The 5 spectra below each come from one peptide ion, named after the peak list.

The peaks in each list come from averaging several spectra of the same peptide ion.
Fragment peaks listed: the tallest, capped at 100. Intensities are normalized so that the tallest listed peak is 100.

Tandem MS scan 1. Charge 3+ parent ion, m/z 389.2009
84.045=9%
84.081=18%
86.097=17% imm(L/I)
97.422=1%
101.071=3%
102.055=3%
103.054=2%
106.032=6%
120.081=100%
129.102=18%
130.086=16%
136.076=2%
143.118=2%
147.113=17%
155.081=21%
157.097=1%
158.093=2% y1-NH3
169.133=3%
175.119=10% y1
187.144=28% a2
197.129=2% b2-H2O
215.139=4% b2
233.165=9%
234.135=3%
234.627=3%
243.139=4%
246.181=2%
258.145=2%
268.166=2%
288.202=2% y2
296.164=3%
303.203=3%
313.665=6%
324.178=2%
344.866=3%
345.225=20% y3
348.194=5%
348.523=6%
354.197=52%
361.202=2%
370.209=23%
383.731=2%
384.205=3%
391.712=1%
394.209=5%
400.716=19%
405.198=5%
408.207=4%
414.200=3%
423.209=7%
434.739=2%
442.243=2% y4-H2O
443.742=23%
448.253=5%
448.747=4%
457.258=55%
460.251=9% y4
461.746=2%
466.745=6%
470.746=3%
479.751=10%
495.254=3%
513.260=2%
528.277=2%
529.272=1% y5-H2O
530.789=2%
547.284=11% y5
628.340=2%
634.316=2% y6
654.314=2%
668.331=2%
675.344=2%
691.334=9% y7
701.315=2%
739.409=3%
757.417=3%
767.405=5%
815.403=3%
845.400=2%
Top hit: TIA[Trimethyl]M[Oxidation]GSSDGLR (0.99)

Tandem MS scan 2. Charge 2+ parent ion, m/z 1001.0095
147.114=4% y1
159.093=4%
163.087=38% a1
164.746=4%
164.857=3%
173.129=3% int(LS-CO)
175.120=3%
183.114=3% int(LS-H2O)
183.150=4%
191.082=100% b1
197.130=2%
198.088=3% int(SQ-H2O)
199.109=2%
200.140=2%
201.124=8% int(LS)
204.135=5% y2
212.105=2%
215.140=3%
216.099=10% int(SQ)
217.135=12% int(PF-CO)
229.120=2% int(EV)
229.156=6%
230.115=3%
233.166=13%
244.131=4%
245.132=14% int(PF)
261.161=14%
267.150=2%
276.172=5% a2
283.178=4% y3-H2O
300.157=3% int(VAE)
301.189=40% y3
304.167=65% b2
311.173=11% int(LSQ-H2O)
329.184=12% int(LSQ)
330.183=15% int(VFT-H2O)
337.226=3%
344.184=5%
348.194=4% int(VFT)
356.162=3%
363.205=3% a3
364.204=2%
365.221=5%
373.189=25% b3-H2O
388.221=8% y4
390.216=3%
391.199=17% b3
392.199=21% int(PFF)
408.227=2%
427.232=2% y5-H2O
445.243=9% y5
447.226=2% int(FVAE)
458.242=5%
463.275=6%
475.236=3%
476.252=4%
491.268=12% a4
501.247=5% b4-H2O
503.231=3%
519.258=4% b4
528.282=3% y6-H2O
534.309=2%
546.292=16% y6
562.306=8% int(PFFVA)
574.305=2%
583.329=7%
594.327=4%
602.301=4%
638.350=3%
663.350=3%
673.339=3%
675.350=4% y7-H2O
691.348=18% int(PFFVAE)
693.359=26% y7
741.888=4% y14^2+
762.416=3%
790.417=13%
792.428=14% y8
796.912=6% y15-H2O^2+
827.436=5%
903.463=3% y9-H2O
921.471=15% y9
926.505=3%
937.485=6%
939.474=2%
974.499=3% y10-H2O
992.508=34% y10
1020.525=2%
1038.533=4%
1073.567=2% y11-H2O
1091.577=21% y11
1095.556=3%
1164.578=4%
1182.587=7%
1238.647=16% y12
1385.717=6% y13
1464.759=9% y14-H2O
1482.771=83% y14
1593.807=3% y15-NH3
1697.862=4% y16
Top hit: [Carbamyl]-FLSQPFFVAEVFTGSPGK (0.99)

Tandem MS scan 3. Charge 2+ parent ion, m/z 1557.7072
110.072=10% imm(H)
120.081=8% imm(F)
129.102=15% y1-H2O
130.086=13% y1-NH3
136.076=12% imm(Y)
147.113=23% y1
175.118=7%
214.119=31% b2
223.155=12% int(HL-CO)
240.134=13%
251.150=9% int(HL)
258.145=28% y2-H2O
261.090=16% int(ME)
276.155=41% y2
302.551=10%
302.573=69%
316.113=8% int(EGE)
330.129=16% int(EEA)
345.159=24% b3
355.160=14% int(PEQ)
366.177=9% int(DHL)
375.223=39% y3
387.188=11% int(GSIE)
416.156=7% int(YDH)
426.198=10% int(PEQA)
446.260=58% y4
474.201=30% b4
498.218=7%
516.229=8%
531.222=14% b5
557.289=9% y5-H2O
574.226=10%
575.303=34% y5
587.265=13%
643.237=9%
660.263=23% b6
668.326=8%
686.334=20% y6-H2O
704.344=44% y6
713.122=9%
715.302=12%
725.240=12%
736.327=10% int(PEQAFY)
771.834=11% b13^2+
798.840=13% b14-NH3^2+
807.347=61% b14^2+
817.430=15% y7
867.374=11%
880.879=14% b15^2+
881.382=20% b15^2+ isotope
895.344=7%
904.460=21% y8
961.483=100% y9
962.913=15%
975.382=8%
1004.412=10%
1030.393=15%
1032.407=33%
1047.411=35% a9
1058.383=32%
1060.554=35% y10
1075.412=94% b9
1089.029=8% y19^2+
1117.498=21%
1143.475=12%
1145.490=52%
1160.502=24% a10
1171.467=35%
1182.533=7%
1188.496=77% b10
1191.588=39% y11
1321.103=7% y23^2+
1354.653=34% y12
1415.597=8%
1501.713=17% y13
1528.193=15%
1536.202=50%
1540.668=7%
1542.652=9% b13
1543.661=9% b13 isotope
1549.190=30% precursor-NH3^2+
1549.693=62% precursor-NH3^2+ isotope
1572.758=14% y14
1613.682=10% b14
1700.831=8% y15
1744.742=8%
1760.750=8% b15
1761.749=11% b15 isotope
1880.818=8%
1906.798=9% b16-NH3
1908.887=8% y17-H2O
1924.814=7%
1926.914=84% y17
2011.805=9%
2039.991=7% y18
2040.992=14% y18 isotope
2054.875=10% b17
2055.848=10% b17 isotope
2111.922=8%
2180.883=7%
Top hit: [Carbamyl]-GIMEGEYDHLPEQAFYMVGSIEEAVEK (0.99)

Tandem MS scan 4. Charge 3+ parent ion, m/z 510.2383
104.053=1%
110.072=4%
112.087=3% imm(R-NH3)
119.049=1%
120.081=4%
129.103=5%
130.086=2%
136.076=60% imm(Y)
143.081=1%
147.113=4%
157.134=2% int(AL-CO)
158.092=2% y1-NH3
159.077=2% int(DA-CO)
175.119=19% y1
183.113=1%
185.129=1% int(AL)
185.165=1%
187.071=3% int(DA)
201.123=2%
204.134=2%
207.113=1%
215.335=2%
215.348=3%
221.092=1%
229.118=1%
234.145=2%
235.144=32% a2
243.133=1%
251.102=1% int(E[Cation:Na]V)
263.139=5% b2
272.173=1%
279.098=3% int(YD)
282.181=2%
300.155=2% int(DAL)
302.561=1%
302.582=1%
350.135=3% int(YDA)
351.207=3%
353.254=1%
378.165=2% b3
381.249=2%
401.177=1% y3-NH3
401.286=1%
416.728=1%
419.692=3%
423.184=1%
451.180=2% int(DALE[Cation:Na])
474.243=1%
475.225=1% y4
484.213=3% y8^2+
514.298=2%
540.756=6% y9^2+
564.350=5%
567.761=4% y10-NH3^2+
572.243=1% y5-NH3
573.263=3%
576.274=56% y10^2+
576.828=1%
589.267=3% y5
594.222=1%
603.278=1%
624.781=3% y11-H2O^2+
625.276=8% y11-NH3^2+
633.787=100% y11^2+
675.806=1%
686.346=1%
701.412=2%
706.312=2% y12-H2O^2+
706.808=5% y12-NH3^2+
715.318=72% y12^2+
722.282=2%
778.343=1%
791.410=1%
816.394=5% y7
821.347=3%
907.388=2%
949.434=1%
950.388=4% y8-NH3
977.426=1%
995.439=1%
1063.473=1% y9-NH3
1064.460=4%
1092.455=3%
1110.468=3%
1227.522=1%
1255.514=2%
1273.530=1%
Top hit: VYDALEVQNGNER, carrying a sodium ion in place of a proton (+21.982 Da) at an undetermined site (0.99)

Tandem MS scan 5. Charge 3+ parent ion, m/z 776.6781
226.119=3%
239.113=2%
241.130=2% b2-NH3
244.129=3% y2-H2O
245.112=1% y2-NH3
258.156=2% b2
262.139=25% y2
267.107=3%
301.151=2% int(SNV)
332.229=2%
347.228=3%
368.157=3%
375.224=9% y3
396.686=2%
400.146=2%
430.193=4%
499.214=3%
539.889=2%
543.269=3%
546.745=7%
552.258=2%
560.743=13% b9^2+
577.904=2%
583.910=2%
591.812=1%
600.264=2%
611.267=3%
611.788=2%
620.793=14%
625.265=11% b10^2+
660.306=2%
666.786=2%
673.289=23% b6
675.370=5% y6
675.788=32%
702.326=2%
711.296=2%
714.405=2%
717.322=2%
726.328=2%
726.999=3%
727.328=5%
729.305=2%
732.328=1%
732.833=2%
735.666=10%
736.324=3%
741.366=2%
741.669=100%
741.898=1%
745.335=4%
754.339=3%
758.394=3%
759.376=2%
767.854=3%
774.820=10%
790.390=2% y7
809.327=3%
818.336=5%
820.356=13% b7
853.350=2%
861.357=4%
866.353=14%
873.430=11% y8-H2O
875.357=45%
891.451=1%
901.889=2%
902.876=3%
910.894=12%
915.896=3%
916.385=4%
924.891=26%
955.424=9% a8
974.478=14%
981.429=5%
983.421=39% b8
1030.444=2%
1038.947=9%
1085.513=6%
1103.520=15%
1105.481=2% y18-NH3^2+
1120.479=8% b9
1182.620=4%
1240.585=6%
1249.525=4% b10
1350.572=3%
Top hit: TREGNDFYHEM[Carbamidomethyl]TDSNVIDK (0.99)

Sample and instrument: The sample derives from Escherichia coli. Fragmentation was carried out by HCD.